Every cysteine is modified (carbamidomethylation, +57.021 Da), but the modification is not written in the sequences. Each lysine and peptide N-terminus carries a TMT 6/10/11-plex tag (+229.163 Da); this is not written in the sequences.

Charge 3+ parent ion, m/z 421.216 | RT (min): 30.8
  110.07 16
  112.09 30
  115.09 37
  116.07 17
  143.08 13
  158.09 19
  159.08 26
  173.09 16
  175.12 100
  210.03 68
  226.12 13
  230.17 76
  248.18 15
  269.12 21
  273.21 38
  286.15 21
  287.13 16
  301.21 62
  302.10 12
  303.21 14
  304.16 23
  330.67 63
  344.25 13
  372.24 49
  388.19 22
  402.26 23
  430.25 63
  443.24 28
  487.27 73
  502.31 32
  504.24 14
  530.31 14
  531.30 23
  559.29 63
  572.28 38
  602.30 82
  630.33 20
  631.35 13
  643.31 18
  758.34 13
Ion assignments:
  175.12 y1 +R
  304.16 y2 +E
  330.67 y5(2+) +AER
  388.19 y6(2+) +D
  301.21 b1 +A
  372.24 b2 +A
  487.27 b3 +D
  602.30 b4 +D
  158.09 y1-NH3
  286.15 y2-H2O
  287.13 y2-NH3
  443.24 y3-NH3
  572.28 y4-NH3
  643.31 y5-NH3
  758.34 y6-NH3
  273.21 a1
  344.25 a2
  302.10 internal-ADD
  112.09 R-NH3 immonium
  230.17 cleaved tag
Rank 1: AADDAERER (high)
Molecular formula: C47[13C]4H85N16[15N]O20
Theoretical neutral mass: 1260.6261 Da
Intensity explained: 60%
Protein: Casein kinase I isoform delta (CSNK1D, P48730)
Location: 300-308
Species: Homo sapiens
Observed mass: 1260.626 Da
Stretches of unproven order: A5-R7

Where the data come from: The sample was obtained from Homo sapiens. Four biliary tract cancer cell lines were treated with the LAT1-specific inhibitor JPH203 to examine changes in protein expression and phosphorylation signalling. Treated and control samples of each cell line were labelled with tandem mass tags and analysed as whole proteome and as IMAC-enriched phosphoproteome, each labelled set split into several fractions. Recorded for this sample: strain: KKU-100; material: biliary tract cancer cells; extract: whole proteome. Digest: trypsin. Tandem mass spectra were obtained on Q Exactive.